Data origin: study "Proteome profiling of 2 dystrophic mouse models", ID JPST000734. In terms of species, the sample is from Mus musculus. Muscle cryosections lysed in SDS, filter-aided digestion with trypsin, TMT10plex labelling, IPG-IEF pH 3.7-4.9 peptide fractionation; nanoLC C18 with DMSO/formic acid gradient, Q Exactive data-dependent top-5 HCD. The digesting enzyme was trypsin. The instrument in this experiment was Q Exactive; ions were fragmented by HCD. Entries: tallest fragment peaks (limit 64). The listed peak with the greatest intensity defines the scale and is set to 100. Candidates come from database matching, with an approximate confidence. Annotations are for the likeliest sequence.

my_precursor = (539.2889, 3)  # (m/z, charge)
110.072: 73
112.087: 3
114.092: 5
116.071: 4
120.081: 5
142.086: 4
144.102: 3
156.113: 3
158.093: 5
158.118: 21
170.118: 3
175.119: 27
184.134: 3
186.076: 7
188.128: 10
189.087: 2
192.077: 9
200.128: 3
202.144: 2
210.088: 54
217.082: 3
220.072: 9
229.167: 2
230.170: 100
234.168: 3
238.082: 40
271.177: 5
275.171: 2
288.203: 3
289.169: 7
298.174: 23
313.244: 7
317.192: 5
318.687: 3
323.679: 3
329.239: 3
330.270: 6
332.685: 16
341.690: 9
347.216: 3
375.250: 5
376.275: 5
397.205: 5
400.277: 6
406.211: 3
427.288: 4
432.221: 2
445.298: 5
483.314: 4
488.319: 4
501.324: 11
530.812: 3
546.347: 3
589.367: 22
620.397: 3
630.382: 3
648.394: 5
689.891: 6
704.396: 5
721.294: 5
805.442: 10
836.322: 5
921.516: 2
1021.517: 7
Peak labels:
| m/z | ion |
|---|---|
| 110.072 | immonium H |
| 112.087 | immonium R-NH3 |
| 158.093 | y1-NH3 |
| 175.119 | y1 |
| 230.170 | tag ion |
| 271.177 | y2-NH3 |
| 288.203 | y2 |
| 289.169 | b2-H2O++ |
| 298.174 | b2++ |
| 332.685 | b3-H2O++ |
| 341.690 | b3++ |
| 397.205 | b4-H2O++ |
| 406.211 | b4++ |
| 488.319 | y4 |
| 589.367 | y5 |
| 704.396 | y6 |
| 805.442 | y7 |
| 1021.517 | y9 |
Sequence: (tmt)-HK(succ)SETDTSLIR (0.85)
Modifications: a TMT 6/10/11-plex tag on the N-terminus and succinylation on K2
Elemental formula: C65[13C]4H115N18[15N]O25
Mass error: +2.0 ppm
Intensity explained: 52%
Bond coverage: 8 of 10
Protein match: T-complex protein 1 subunit zeta (Cct6a, P80317)
Measured neutral mass: 1614.845 Da
Residues the ladder does not order: H1-K2, S8-L9